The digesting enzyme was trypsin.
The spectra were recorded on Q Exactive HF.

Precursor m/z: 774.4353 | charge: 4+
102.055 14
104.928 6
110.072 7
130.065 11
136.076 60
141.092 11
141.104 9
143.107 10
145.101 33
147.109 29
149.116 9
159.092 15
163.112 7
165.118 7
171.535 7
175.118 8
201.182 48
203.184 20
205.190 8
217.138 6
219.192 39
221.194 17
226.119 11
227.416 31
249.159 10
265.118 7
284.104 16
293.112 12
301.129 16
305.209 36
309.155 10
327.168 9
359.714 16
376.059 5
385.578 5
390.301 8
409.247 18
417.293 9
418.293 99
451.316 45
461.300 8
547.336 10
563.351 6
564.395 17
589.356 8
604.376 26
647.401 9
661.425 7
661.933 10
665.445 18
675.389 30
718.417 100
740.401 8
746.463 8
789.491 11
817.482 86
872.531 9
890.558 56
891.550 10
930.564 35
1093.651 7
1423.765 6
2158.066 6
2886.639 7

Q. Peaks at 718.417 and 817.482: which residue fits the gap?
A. Delta = 99.065; match: valine (V) (residue mass 99.068).

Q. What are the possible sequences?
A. {"[iTRAQ8plex]-IWNVIYEENC[Carbamidomethyl]FK[iTRAQ8plex]PQTIK[iTRAQ8plex]": "high"}

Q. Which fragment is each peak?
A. 102.055 -> E immonium; 136.076 -> Y immonium; 159.092 -> W immonium; 226.119 -> internal PQ; 265.118 -> internal YE-CO; 293.112 -> internal YE; 301.129 -> internal WN; 305.209 -> intact tag; 390.301 -> a1; 418.293 -> b1; 451.316 -> y1; 564.395 -> y2; 604.376 -> b2; 661.933 -> y6++; 665.445 -> y3; 718.417 -> b3; 740.401 -> internal C[Carbamidomethyl]FK[iTRAQ8plex]; 789.491 -> a4; 817.482 -> b4; 872.531 -> y5-H2O; 890.558 -> y5; 930.564 -> b5

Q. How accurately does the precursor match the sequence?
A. m/z calculated: 774.4345. Resulting error: +1.0 ppm.